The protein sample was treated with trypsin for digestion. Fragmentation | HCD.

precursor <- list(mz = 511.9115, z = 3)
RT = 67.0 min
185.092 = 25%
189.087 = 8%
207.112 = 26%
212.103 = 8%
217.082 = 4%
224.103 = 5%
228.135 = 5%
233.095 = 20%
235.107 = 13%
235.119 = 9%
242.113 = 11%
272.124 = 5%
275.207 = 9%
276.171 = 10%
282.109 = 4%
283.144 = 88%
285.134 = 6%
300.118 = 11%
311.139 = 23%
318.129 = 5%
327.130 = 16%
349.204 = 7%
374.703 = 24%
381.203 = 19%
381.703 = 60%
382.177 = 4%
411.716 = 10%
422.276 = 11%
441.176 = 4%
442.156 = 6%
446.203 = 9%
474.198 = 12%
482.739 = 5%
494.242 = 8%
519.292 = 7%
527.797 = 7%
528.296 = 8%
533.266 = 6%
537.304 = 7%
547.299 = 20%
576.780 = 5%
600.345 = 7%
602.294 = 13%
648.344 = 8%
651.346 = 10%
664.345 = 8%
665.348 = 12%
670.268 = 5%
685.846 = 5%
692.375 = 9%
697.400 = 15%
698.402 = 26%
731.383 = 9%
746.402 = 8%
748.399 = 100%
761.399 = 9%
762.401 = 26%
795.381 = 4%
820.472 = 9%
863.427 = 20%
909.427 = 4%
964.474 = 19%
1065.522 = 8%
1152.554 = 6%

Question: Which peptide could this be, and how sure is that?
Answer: FYASTTDPNDFKK
Posterior probability: 99%

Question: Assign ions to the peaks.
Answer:
internal ST	189.087
internal YA-CO	207.112
internal PN	212.103
internal TD	217.082
internal YA	235.107
y2	275.207
internal FK	276.171
a2	283.144
internal TTD-H2O	300.118
b2	311.139
internal TTD	318.129
internal DPN	327.130
y6(2+)	374.703
b3	382.177
y3	422.276
internal DPND	442.156
internal PNDF	474.198
y8(2+)	482.739
y4-H2O	519.292
y9(2+)	533.266
y4	537.304
y10(2+)	576.780
internal PNDFK	602.294
y5	651.346
y6	748.399
y7	863.427
y8	964.474
y9	1065.522
y10	1152.554

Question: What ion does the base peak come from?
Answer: Assignment for m/z 748.399: y6, i.e. the last 6 residues (PNDFKK), charge 1+.

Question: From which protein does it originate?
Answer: AmmeMemoRadiSam system protein B (CT1369, Q8KCP4), residues 284 to 296.

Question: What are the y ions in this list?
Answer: y2, y3, y4, y5, y6, y7, y8, y9 and y10.

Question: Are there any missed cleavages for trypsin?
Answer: Missed after K12; count 1.